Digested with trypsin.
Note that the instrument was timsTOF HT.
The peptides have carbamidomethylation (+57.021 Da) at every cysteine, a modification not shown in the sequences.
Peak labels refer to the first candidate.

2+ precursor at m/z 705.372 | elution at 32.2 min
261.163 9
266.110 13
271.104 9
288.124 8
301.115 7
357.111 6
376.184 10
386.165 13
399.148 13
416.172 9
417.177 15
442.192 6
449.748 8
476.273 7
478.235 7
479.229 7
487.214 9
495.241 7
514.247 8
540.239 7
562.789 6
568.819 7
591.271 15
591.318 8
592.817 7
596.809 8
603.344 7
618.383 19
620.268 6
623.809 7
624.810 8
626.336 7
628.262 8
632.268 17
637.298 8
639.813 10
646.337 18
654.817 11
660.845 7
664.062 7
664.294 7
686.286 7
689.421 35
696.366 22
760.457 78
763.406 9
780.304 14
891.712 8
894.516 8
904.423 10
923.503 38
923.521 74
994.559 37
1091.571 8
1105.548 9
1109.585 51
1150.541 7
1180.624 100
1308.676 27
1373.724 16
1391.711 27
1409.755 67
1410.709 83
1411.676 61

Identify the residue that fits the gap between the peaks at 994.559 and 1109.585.
Gap 115.026: aspartate (D), residue mass 115.027.

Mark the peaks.
618.383  y6
689.421  y7
760.457  y8
923.521  y9
994.559  y10
1109.585  y11
1180.624  y12
1308.676  y13
487.214  b5
1150.541  b12
1091.571  y11-H2O
646.337  y13-NH3^2
399.148  b4-NH3
632.268  b6-H2O
696.366  parent-H2O^2
386.165  internal QADA

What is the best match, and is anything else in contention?
1. TQADAYAATASVIK (near certain)